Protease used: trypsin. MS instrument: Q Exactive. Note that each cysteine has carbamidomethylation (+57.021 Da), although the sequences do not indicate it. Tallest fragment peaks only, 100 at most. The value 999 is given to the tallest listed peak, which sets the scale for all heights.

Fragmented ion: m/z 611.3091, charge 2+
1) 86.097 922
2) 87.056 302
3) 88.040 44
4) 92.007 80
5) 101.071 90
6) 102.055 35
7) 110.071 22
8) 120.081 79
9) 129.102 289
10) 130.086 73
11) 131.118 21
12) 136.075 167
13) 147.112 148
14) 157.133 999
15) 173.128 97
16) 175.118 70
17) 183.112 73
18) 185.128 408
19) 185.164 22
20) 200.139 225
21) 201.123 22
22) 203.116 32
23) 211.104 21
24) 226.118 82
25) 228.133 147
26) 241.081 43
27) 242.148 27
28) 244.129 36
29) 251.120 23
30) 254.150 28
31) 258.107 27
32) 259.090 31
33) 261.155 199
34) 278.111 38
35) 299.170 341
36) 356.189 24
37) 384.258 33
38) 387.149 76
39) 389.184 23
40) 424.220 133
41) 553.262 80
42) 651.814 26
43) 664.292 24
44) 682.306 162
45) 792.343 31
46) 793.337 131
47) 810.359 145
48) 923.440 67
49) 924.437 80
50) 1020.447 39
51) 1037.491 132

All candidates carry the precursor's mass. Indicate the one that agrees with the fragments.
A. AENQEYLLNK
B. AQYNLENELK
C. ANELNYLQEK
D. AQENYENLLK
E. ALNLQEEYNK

E, namely ALNLQEEYNK. Matched b and y ions stand at 2 for A, 1 for B, 1 for C, 1 for D and 10 for E.

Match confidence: confident
Matched peaks:
- a2, 157.133
- Imm-L/I, 86.097
- b2, 185.128
- b3, 299.170
- Imm-N, 87.056
- y1-H2O, 129.102
- internal-LN-CO, 200.139
- y2, 261.155
- Imm-Y, 136.075
- y5, 682.306
- y1, 147.112
- internal-LN, 228.133
- y6, 810.359
- y3, 424.220
- y8, 1037.491
- y6-NH3, 793.337
- Imm-Q, 101.071
- y4, 553.262
- internal-QEE, 387.149
- y1-NH3, 130.086
- y7, 923.440
- internal-EE-H2O, 241.081
- y8-NH3, 1020.447
- internal-YN, 278.111
- y2-NH3, 244.129
- Imm-E, 102.055
- y6-H2O, 792.343
- internal-EE, 259.090
- internal-QE, 258.107
- internal-LQ, 242.148
- internal-NLQ, 356.189
- y5-H2O, 664.292